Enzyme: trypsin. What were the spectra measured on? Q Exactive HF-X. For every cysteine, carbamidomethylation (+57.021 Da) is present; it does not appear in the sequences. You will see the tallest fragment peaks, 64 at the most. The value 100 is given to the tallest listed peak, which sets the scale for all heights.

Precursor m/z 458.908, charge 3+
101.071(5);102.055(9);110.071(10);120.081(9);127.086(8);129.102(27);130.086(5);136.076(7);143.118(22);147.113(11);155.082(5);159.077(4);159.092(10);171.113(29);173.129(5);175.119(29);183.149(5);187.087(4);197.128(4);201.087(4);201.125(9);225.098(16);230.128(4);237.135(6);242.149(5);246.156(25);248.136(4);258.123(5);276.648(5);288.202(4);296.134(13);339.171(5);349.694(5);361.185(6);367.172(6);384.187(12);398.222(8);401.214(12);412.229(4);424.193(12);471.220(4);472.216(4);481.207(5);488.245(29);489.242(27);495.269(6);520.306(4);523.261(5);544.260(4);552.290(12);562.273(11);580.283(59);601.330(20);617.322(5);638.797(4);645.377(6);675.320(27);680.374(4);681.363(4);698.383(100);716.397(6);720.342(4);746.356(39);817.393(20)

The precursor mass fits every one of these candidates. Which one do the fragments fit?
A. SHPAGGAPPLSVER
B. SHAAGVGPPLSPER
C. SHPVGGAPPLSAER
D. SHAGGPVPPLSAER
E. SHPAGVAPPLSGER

Answer B: SHAAGVGPPLSPER. Matches among the b and y ions: 3 for A, 14 for B, 2 for C, 3 for D and 3 for E.

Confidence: very strong, 99%
Fragment annotation: y6+ = 698.383; b7+ = 580.283; y1+ = 175.119; y4+ = 488.245; y5+ = 601.330; b2+ = 225.098; b3+ = 296.134; b5+ = 424.193; y3+ = 401.214; a7+ = 552.290; y3-NH3+ = 384.187; b7-H2O+ = 562.273; imm H = 110.071; imm E = 102.055; int GP-CO = 127.086; y7++ = 398.222; a6+ = 495.269; b4+ = 367.172; y6++ = 349.694; b6+ = 523.261; int GP = 155.082; b8++ = 339.171; y4-NH3+ = 471.220; y6-H2O+ = 680.374; y6-NH3+ = 681.363